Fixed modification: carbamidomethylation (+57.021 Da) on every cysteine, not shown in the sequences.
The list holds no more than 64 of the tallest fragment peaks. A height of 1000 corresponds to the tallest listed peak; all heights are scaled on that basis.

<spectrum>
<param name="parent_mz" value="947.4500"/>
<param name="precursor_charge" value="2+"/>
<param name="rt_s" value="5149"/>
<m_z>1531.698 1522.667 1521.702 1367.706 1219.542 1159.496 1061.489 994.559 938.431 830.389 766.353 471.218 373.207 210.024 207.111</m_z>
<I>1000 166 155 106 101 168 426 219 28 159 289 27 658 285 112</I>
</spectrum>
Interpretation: SFKPNTGTPASGGGFDPEK, good
Modified residues: none
Monoisotopic mass: 1892.8905 Da
Error: -2.6 ppm
Bonds covered: 5 of 18
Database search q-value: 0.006
Source protein: Metal-pseudopaline receptor CntO (PP_3155, Q88I46)
Species: Pseudomonas putida
Peak labels:
a2	207.111
y3	373.207
internal PNTGT	471.218
y16^2	766.353
y17^2	830.389
prec-H2O^2	938.431
y11	1061.489
y13	1219.542
b16	1521.702
y16	1531.698

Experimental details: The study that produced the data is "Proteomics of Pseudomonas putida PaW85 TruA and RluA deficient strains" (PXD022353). Taxon: Pseudomonas putida KT2440. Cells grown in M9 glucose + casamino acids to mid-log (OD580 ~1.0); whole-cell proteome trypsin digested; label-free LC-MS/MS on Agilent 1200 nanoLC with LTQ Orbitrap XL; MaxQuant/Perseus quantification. Recorded for this sample: strain: PaW85 (KT2440 isogenic); material: whole cells; genotype: rluA deletion; medium: M9 glucose + casamino acids; time: mid-log phase. The peptides result from digestion with trypsin. Measured on LTQ Orbitrap XL.